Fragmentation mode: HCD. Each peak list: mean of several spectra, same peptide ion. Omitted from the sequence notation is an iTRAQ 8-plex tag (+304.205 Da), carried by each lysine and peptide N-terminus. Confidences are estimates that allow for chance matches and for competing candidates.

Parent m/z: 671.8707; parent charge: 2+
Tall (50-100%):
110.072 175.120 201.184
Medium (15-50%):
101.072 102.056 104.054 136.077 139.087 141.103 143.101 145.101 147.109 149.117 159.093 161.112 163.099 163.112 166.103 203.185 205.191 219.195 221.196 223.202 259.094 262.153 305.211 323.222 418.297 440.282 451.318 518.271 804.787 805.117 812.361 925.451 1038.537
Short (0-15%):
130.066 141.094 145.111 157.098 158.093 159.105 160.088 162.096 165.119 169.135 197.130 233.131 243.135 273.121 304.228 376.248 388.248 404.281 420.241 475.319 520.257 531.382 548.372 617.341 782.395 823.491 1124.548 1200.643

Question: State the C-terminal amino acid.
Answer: That is arginine (R).

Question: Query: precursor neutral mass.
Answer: 1341.727 Da, i.e. (m/z − 1.00728) × 2.

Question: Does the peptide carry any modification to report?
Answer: No, none to report.

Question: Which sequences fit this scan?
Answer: LLYEMVDR
Chance of being right: 99%

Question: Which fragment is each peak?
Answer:
175.12,y1
520.26,y4
812.36,y6
925.45,y7
418.30,b1
531.38,b2
823.49,b4
158.09,y1-NH3
273.12,y2-NH3
102.06,immonium E
104.05,immonium M
136.08,immonium Y
305.21,cleaved tag

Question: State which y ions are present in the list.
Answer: y1, y4, y6 and y7.

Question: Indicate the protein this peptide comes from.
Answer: Polyphosphate kinase (ppk, P0A7B1), residues 513 to 520.

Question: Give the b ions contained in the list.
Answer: b1, b2 and b4.

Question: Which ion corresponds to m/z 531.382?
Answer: m/z 531.382 is identified as b2, representing the first 2 residues (LL), charge 1+.